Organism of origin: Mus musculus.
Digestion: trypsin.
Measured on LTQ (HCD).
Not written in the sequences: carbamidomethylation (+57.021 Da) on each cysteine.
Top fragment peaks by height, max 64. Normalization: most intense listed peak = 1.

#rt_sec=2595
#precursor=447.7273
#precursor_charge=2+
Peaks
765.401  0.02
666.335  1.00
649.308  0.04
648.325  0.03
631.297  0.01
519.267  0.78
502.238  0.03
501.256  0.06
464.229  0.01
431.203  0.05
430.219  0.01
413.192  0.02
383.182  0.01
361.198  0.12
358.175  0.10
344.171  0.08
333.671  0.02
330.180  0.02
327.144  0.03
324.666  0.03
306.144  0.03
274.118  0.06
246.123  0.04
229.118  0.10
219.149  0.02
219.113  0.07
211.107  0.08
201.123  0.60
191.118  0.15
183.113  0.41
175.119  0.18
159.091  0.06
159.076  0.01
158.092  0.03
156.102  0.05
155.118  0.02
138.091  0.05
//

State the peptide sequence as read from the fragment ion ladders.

At charge 2+, a precursor m/z of 447.7273 gives a neutral mass of 893.440 Da.

Starting from water plus a proton (19.018), the y series reads from the C-terminus:
y1 175.119: +156.101 = R
y2 361.198: +186.079 = W
y4 519.267: +158.069 = a gap consistent with A + S, or G + T
y5 666.335: +147.068 = F
y6 765.401: +99.066 = V
Taking the last y ion from MH+ leaves 129.05 = E

Together the steps give EVF{158.069}WR, with each open stretch written as its mass.

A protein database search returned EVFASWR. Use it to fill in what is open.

AS weighs 158.069, for the gap of 158.069.
The peptide's calculated mass is 893.440 Da.

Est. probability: 99%
Annotated peaks:
158.09  y1-NH3
159.08  internal AS
159.09  imm(W)
175.12  y1
191.12  internal FA-CO
201.12  a2
211.11  b2-H2O
219.11  internal FA
229.12  b2
246.12  internal SW-CO
274.12  internal SW
306.14  internal FAS
324.67  y5-H2O(2+)
333.67  y5(2+)
344.17  y2-NH3
358.18  b3-H2O
361.20  y2
430.22  y3-H2O
431.20  y3-NH3
501.26  y4-H2O
502.24  y4-NH3
519.27  y4
648.33  y5-H2O
649.31  y5-NH3
666.34  y5
765.40  y6